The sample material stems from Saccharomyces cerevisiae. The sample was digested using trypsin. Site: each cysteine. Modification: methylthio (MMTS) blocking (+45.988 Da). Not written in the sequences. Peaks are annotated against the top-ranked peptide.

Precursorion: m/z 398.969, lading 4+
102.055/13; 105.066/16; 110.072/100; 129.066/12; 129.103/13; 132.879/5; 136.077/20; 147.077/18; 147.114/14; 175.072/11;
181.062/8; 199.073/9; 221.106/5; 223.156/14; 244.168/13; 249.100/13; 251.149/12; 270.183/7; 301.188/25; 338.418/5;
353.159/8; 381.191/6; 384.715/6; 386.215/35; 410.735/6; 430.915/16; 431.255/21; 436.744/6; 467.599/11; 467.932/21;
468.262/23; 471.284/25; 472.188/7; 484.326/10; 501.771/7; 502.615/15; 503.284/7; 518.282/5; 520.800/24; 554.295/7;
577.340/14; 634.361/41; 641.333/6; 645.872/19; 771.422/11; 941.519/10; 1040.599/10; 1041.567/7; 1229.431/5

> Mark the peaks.
147.114 [y1], 244.168 [y2], 301.188 [y3], 471.284 [y5], 634.361 [y6], 771.422 [y7], 386.215 [y7^2], 941.519 [y9], 1040.599 [y10], 520.800 [y10^2], 577.340 [y11^2], 645.872 [y12^2], 430.915 [y12^3], 502.615 [y14^3], 175.072 [b2], 129.103 [y1-H2O], 147.077 [a2], 223.156 [internal HI-CO], 251.149 [internal HI], 270.183 [internal IVG], 353.159 [internal SQH], 110.072 [imm(H)], 136.077 [imm(Y)]

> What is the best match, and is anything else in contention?
SSQHIVGIHYAVGPK, very strong

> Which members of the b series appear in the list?
b2.

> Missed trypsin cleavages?
The peptide contains none.

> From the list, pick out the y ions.
y1, y2, y3, y5, y6, y7, y9, y10, y11, y12 and y14.